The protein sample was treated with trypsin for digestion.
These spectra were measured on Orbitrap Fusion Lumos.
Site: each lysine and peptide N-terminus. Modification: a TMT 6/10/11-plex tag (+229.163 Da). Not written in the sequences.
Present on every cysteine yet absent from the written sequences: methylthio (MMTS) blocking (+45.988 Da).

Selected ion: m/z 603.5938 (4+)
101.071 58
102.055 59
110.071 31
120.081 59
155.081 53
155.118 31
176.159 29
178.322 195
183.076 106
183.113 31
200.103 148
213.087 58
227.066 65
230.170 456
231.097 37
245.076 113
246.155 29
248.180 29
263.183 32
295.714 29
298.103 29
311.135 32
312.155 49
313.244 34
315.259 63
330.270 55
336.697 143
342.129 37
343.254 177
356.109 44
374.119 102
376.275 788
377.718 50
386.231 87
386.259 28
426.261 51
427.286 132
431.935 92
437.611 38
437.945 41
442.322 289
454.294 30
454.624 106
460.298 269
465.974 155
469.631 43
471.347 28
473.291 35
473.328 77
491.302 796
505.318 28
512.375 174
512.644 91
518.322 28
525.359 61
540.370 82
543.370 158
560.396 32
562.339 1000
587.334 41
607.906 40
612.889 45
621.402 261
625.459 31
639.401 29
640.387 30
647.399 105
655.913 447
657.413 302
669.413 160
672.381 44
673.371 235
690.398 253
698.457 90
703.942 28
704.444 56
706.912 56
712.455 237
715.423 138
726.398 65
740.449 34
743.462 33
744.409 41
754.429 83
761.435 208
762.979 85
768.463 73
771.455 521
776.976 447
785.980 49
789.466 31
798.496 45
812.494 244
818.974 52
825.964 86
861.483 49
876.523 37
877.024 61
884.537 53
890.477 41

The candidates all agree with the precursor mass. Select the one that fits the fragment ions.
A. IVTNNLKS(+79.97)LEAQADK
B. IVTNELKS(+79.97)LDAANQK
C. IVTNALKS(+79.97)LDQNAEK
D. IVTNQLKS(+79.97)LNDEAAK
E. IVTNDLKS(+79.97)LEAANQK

IVTNNLKS(+79.97)LEAQADK, choice A. Count the b and y ions that match: 16 for A, 5 for B, 8 for C, 7 for D and 5 for E.

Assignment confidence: confident, 99%
Ions assigned: 376.28: y1 +K, 491.30: y2 +D, 246.16: y2++, 562.34: y3 +A, 690.40: y4 +Q, 761.44: y5 +A, 890.48: y6 +E, 343.25: b1 +I, 442.32: b2 +V, 543.37: b3 +T, 657.41: b4 +N, 771.46: b5 +N, 884.54: b6 +L, 621.40: b7++ +K, 825.96: b10++ +S(+79.97)LE, 861.48: b11++ +A, 473.29: y2-H2O, 672.38: y4-H2O, 673.37: y4-NH3, 336.70: y4-H2O++, 744.41: y5-NH3, 715.42: y9-H3PO4++, 525.36: b3-H2O, 639.40: b4-H2O, 640.39: b4-NH3, 754.43: b5-NH3, 612.89: b7-NH3++, 655.91: b8-H3PO4++, 712.46: b9-H3PO4++, 776.98: b10-H3PO4++, 812.49: b11-H3PO4++, 876.52: b12-H3PO4++, 315.26: a1, 743.46: a5, 200.10: internal-AQ, 471.35: internal-LK, 101.07: imm Q, 102.06: imm E, 230.17: whole tag, 877.02: b12-H3PO4++ isotope